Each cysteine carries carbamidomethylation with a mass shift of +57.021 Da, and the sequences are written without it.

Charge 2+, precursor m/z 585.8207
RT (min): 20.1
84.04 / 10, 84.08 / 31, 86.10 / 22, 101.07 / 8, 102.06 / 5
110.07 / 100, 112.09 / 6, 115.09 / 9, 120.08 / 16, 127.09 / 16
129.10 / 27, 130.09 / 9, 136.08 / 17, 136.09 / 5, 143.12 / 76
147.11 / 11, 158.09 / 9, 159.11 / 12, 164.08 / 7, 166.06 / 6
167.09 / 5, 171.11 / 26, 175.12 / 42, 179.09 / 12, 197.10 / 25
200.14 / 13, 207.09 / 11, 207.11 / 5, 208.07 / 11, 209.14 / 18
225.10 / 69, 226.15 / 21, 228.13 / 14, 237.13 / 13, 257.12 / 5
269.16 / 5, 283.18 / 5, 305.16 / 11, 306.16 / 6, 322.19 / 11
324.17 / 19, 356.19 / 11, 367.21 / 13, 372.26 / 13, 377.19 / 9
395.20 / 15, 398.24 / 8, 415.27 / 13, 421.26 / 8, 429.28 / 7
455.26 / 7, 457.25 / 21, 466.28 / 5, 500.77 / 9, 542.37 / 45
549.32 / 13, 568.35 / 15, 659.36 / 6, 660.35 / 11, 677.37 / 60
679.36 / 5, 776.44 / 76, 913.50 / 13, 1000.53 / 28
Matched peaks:
| m/z | ion |
|---|---|
| 84.04 | imm(Q-NH3) |
| 101.07 | imm(Q) |
| 110.07 | imm(H) |
| 112.09 | imm(R-NH3) |
| 120.08 | imm(F) |
| 143.12 | a2 |
| 158.09 | y1-NH3 |
| 171.11 | b2 |
| 175.12 | y1 |
| 197.10 | int(SH-CO) |
| 200.14 | int(VQ-CO) |
| 207.09 | int(SH-H2O) |
| 209.14 | int(HV-CO) |
| 225.10 | int(SH) |
| 228.13 | int(VQ) |
| 237.13 | int(HV) |
| 257.12 | int(QQ) |
| 305.16 | y2-NH3 |
| 306.16 | int(VSH-H2O) |
| 322.19 | y2 |
| 324.17 | int(VSH) |
| 356.19 | int(VQQ) |
| 367.21 | a4 |
| 377.19 | b4-H2O |
| 395.20 | b4 |
| 421.26 | y3 |
| 455.26 | int(VQQV) |
| 457.25 | y7^2 |
| 500.77 | y8^2 |
| 549.32 | y4 |
| 660.35 | y5-NH3 |
| 677.37 | y5 |
| 776.44 | y6 |
| 913.50 | y7 |
| 1000.53 | y8 |
Proposed sequence: AVSHVQQVFR
Estimated probability: 99%
Competing matches: none
Modifications: none | Elemental formula: C52H83N17O14 | Precursor error: -3.2 ppm | Neutral mass: 1169.627 Da

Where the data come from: The digesting enzyme was trypsin. Fragmented using HCD.